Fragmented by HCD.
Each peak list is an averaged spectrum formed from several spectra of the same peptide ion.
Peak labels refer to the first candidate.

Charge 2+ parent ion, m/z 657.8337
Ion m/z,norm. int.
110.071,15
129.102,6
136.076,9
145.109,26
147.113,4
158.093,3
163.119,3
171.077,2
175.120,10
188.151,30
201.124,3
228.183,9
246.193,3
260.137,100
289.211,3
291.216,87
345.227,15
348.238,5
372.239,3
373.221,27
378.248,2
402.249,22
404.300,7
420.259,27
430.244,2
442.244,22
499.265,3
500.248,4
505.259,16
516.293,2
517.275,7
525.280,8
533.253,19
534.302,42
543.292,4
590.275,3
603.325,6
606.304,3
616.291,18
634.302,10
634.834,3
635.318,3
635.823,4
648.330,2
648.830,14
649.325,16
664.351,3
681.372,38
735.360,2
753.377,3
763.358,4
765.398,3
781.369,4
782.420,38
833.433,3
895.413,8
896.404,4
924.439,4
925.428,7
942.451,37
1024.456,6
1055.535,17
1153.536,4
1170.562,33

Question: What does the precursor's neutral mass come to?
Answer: Neutral mass: 1313.653 Da; formula: (m/z − 1.00728) × 2.

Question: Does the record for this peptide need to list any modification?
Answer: Reportable modification: yes; an iTRAQ 4-plex tag on the N-terminus, carbamidomethylation on C3 and an iTRAQ 4-plex tag on K8.

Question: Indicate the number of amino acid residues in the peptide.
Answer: Its length is 8 residues.

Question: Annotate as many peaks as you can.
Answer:
145.109 → tag ion
260.137 → b1
291.216 → y1
345.227 → a2
373.221 → b2
402.249 → y2-H2O
420.259 → y2
505.259 → a3
516.293 → y3-H2O
517.275 → y3-NH3
533.253 → b3
534.302 → y3
606.304 → a4
616.291 → b4-H2O
634.302 → b4
648.830 → parent-H2O²⁺
649.325 → parent-NH3²⁺
664.351 → y4-NH3
681.372 → y4
753.377 → a5
763.358 → b5-H2O
765.398 → y5-NH3
781.369 → b5
782.420 → y5
895.413 → b6
896.404 → b6 13C
924.439 → y6-H2O
925.428 → y6-NH3
942.451 → y6
1024.456 → b7
1055.535 → y7

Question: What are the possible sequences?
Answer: [iTRAQ4plex]-DIC[Carbamidomethyl]TFNEK[iTRAQ4plex] (0.99)

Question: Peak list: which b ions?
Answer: b1, b2, b3, b4, b5, b6 and b7.